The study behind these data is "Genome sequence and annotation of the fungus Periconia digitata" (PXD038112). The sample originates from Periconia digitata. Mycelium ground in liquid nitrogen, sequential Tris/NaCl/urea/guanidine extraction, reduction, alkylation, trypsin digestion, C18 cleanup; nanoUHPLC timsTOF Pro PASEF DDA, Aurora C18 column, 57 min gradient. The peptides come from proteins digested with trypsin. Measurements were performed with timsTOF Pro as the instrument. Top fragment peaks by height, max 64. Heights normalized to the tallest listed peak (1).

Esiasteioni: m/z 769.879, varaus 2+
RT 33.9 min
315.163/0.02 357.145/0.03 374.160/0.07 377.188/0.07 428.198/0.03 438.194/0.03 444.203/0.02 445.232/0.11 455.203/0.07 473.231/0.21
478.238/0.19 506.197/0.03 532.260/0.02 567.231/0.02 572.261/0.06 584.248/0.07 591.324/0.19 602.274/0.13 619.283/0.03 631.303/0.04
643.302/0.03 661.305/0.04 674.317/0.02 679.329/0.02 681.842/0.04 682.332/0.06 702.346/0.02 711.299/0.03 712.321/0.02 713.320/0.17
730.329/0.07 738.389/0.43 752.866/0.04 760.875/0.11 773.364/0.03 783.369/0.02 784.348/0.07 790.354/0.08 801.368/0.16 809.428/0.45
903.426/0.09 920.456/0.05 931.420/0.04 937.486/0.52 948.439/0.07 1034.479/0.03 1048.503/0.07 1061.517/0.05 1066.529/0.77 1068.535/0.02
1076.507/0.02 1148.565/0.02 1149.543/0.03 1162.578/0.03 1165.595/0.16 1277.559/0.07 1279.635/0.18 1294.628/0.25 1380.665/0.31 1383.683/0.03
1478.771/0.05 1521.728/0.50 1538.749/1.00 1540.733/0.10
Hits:
1. SATNVEQAFLTMAR: 0.99
Mods: none; Theoretical neutral mass: 1537.7559 Da; Source protein: GTP-binding protein ypt1 (PDIGIT_LOCUS6698, A0A9W4XM76); Location: 154-167; Species: Periconia digitata; Measured neutral mass: 1537.743 Da; Order taken from the database: S1-T3, M12-R14
Fragment ions:
315.163/0.02[int. TNV] 357.145/0.03[?] 374.160/0.07[b4] 377.188/0.07[?] 428.198/0.03[?] 438.194/0.03[?] 444.203/0.02[int. TNVE] 445.232/0.11[?] 455.203/0.07[?] 473.231/0.21[b5]
478.238/0.19[y4] 506.197/0.03[?] 532.260/0.02[?] 567.231/0.02[?] 572.261/0.06[?] 584.248/0.07[?] 591.324/0.19[y5] 602.274/0.13[b6] 619.283/0.03[?] 631.303/0.04[?]
643.302/0.03[?] 661.305/0.04[?] 674.317/0.02[?] 679.329/0.02[?] 681.842/0.04[y12-H2O++] 682.332/0.06[y12-NH3++] 702.346/0.02[?] 711.299/0.03[?] 712.321/0.02[b7-H2O] 713.320/0.17[?]
730.329/0.07[b7] 738.389/0.43[y6] 752.866/0.04[?] 760.875/0.11[precursor-H2O++] 773.364/0.03[?] 783.369/0.02[?] 784.348/0.07[b8-NH3] 790.354/0.08[?] 801.368/0.16[b8] 809.428/0.45[y7]
903.426/0.09[?] 920.456/0.05[y8-NH3] 931.420/0.04[?] 937.486/0.52[y8] 948.439/0.07[b9] 1034.479/0.03[?] 1048.503/0.07[?] 1061.517/0.05[b10] 1066.529/0.77[y9] 1068.535/0.02[?]
1076.507/0.02[?] 1148.565/0.02[y10-NH3] 1149.543/0.03[?] 1162.578/0.03[b11] 1165.595/0.16[y10] 1277.559/0.07[?] 1279.635/0.18[y11] 1294.628/0.25[?] 1380.665/0.31[?] 1383.683/0.03[?]
1478.771/0.05[?] 1521.728/0.50[?] 1538.749/1.00[precursor] 1540.733/0.10[?]